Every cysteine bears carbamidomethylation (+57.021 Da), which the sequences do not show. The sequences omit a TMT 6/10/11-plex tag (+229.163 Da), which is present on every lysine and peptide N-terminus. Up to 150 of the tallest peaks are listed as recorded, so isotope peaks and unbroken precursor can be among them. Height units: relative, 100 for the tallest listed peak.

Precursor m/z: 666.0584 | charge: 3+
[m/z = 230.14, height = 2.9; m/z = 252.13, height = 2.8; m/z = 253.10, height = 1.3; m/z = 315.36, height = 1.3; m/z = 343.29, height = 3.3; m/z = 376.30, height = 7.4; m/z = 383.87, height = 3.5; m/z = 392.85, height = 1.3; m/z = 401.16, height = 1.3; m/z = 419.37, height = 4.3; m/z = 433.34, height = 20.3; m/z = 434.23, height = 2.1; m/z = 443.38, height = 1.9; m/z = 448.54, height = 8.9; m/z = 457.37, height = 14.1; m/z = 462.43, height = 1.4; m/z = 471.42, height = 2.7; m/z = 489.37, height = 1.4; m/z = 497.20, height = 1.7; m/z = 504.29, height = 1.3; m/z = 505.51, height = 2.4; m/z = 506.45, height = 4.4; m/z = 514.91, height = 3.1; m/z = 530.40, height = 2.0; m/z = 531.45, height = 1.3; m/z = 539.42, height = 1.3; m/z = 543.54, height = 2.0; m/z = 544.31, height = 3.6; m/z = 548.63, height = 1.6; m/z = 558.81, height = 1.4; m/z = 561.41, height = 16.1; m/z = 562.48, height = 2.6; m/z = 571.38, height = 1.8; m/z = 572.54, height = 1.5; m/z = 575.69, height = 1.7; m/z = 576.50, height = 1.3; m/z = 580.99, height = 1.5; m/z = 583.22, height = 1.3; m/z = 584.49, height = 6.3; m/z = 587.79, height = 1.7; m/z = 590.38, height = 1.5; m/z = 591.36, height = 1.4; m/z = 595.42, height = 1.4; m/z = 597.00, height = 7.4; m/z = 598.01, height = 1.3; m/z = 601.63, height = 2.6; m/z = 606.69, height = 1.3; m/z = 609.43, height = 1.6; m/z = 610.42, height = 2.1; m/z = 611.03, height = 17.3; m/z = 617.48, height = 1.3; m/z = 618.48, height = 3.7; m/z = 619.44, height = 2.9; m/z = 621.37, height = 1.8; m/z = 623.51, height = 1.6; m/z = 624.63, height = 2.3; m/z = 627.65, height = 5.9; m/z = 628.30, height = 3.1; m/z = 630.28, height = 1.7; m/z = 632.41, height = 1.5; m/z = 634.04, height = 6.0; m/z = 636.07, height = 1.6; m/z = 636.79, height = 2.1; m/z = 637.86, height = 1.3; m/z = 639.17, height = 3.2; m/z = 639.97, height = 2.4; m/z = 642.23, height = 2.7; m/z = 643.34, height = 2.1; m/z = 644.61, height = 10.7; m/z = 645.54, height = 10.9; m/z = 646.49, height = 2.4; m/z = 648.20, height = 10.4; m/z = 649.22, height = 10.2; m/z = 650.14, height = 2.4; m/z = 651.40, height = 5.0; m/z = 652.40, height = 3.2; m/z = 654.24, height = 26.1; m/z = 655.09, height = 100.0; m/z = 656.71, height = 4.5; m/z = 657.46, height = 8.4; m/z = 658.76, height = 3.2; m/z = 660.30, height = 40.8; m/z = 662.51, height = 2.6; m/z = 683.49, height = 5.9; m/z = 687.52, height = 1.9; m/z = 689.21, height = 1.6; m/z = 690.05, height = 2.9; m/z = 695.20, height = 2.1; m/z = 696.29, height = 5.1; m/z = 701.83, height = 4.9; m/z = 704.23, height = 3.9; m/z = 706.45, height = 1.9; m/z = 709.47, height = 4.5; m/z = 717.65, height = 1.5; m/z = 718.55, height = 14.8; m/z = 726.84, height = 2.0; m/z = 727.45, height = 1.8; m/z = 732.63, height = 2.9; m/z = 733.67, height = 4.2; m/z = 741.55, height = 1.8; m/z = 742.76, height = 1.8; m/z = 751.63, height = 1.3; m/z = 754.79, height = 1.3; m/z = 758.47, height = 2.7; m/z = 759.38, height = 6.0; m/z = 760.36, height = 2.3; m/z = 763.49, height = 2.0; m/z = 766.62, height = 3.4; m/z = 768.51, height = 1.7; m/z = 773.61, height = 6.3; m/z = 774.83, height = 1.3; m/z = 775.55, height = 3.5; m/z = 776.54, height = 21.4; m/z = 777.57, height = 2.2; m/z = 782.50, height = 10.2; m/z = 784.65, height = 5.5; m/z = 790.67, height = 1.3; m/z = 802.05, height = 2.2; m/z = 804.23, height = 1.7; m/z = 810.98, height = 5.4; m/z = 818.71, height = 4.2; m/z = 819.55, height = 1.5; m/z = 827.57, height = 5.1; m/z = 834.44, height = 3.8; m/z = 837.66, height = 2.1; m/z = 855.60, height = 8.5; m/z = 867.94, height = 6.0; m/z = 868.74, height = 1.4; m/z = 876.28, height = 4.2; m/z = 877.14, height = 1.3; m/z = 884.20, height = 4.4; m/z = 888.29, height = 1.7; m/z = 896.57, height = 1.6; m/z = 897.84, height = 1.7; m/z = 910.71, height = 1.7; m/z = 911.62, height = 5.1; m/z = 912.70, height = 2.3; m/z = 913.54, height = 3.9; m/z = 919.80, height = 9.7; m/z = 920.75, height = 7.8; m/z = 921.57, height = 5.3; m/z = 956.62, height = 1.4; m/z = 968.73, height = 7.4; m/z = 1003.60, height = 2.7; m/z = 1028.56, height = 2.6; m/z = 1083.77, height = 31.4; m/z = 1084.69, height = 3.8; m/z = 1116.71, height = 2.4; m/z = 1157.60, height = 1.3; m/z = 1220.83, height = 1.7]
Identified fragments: 376.30 y_1 +K, 433.34 y_2 +G, 561.41 y_3 +Q, 662.51 y_4 +T, 776.54 y_5 +N, 913.54 y_6 +H, 457.37 y_6^2, 1028.56 y_7 +D, 514.91 y_7^2, 657.46 y_10^2 +TAL, 343.29 b_1 +I, 471.42 b_2 +Q, 584.49 b_3 +I, 683.49 b_4 +V, 784.65 b_5 +T, 855.60 b_6 +A, 968.73 b_7 +L, 1083.77 b_8 +D, 611.03 b_9^2 +H, 718.55 b_11^2 +NT, 782.50 b_12^2 +Q, 810.98 b_13^2 +G, 758.47 y_5-18, 660.30 prec-18^3, 434.23 y_2 isotope, 562.48 y_3 isotope, 777.57 y_5 isotope, 1084.69 b_8 isotope
Likeliest peptide: IQIVTALDHNTQGK
Conf.: high, 99%
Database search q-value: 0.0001
Protein: Nuclear receptor subfamily 2 group C member 1 (NR2C1, P13056)
Organism: Homo sapiens

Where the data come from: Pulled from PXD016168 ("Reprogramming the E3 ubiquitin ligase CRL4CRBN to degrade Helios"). Material from Homo sapiens was analysed. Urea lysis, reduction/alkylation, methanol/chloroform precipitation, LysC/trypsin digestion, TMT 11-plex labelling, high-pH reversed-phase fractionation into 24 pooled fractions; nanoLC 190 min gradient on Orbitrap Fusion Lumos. Recorded for this sample: run type: fraction series; strain: Jurkat; material: cells; health: T-cell acute lymphoblastic leukemia cell line; time: 4 hours; tmt channels: vehicle (DMSO) x3, ALV1 1 µM, ALV2 1 µM; fraction: 10. The proteins underwent trypsin digestion. Setup: Orbitrap Fusion Lumos, CID. Low-resolution MS/MS; allow 0.5 m/z on fragment masses.